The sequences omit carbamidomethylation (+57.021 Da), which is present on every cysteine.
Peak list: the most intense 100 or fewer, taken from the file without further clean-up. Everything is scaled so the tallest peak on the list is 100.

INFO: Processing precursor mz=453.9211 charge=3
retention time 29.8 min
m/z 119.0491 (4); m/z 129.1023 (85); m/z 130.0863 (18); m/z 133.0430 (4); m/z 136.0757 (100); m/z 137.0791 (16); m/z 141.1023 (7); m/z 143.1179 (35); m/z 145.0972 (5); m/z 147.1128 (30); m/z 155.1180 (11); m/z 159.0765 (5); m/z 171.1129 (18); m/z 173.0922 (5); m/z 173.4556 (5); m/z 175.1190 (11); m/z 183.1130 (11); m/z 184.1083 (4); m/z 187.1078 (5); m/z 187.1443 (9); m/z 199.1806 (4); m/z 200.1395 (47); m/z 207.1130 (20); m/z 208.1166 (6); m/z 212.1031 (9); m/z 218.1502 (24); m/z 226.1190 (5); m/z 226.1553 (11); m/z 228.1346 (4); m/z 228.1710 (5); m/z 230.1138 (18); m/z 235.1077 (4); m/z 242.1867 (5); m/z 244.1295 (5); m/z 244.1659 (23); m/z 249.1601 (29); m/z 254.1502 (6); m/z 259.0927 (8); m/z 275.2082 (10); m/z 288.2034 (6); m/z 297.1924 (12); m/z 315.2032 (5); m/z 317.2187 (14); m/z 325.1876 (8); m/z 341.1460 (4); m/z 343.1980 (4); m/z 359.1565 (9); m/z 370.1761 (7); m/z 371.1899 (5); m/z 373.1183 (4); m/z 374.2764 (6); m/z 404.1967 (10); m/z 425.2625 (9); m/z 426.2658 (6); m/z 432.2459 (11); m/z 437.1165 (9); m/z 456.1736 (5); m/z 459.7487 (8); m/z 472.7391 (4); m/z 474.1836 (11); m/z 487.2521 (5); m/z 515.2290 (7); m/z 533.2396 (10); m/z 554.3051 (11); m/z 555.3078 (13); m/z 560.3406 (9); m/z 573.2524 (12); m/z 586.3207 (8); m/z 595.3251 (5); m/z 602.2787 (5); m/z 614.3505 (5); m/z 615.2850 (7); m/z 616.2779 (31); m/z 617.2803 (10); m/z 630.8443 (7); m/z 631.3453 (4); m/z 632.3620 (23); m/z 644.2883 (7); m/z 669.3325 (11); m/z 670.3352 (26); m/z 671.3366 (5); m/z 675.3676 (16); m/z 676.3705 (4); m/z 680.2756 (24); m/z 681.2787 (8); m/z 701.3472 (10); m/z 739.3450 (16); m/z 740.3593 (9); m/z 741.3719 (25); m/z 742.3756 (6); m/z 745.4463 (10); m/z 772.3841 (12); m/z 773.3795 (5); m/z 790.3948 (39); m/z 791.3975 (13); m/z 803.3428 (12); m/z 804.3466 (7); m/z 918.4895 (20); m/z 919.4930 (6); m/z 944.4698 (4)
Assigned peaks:
y1-H2O: 129.1023
y1-NH3: 130.0863
a2: 143.1179
y1: 147.1128
b2: 171.1129
a3: 200.1395
int(AGT-H2O): 212.1031
y2: 218.1502
b3: 228.1346
int(AGT): 230.1138
y3: 317.2187
b7²⁺: 343.1980
int(KN(deam)D): 359.1565
y4: 432.2459
y8²⁺: 459.7487
int(N(deam)DKD): 474.1836
int(KN(deam)DK): 487.2521
y5: 560.3406
y11-H2O²⁺: 586.3207
y11²⁺: 595.3251
y12²⁺: 630.8443
y12²⁺ isotope: 631.3453
y6: 675.3676
y6 isotope: 676.3705
y7-H2O: 772.3841
y7: 790.3948
y7 isotope: 791.3975
y8: 918.4895
y8 isotope: 919.4930
Best candidate: VAGTIKN(deam)DKDVAK
P(correct): 0.99
Monoisotopic mass: 1358.7405 Da
Explained intensity: 39%
Protein match: AbgT transporter family (ydaH, D5RD76)
Location: 324-336
Measured neutral mass: 1358.741 Da

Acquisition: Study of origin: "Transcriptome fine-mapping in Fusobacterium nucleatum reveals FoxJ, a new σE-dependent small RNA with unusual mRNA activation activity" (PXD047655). This sample is of Fusobacterium nucleatum subsp. nucleatum ATCC 23726 origin. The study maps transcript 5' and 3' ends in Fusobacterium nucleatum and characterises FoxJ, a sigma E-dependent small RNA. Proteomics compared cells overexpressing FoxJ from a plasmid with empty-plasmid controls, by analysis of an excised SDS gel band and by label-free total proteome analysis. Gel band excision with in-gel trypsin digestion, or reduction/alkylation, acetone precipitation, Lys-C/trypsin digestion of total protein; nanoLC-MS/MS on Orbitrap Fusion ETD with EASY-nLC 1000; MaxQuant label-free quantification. Recorded for this sample: strain: ATCC 23726; material: cells; genome: NZ_CP028109.1. Proteins were subjected to digestion with trypsin. Run on Orbitrap Fusion, fragmented with HCD.